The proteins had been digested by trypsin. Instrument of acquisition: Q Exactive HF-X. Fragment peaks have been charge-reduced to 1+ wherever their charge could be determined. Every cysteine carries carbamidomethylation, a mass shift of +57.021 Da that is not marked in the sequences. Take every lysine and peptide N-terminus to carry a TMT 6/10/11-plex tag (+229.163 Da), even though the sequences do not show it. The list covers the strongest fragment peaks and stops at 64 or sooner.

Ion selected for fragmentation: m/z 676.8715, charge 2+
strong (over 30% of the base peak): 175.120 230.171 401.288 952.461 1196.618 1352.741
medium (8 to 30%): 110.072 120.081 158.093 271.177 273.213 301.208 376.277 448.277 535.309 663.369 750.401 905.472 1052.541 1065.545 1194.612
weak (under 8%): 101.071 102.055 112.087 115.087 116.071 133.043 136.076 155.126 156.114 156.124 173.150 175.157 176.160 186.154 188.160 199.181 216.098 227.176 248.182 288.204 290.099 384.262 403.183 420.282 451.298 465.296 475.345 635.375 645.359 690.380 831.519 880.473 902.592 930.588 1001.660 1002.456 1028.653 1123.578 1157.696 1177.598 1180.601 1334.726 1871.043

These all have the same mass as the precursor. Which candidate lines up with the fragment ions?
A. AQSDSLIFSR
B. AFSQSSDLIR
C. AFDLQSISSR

Final answer: B, AFSQSSDLIR. Count of matched b and y ions: 4 for A, 13 for B and 5 for C.

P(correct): 99%
Annotated peaks: Q immonium (101.071); R-17 immonium (112.087); F immonium (120.081); y1-17 (158.093); y1 (175.120); int. LI-28 (199.181); int. SQ (216.098); int. LI (227.176); cleaved tag (230.171); y2-17 (271.177); a1 (273.213); y2 (288.204); int. SSD (290.099); b1 (301.208); y3-17 (384.262); y3 (401.288); int. SSDL (403.183); a2 (420.282); b2 (448.277); b3 (535.309); a4 (635.375); b4-18 (645.359); b4 (663.369); y6 (690.380); b5 (750.401); y8 (905.472); b7 (952.461); y9 (1052.541); b8 (1065.545); parent (1352.741)